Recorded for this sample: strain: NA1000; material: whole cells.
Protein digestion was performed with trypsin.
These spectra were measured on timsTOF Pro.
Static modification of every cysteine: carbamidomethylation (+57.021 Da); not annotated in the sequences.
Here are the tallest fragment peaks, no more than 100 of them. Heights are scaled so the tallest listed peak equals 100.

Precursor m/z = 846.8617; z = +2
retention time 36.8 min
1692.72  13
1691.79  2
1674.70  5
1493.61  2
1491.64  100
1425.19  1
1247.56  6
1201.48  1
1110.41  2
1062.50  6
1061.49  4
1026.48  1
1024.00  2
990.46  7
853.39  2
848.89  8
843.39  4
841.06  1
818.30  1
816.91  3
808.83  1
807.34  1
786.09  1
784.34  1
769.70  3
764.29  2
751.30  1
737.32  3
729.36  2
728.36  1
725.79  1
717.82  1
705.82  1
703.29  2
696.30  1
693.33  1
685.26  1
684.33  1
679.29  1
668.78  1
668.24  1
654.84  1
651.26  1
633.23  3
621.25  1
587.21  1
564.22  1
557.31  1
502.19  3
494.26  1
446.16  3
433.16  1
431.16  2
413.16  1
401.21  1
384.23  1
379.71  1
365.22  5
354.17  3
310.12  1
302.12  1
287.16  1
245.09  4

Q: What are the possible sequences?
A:
#1 SNPM[+15.9949]GEAFDYAEAFK	confident

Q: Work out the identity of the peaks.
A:
1491.64 y13
1692.72 parent
990.46 y8
1247.56 y11
365.22 y3
1061.49 y9
843.39 y7
737.32 y13-H2O++
502.19 int. PM[+15.9949]GEA
446.16 b4
1110.41 b10-H2O
431.16 int. PM[+15.9949]GE
685.26 b7-H2O
494.26 y4
728.36 y6

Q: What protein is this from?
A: Catalase-peroxidase (katG, O31066), residues 43 to 57.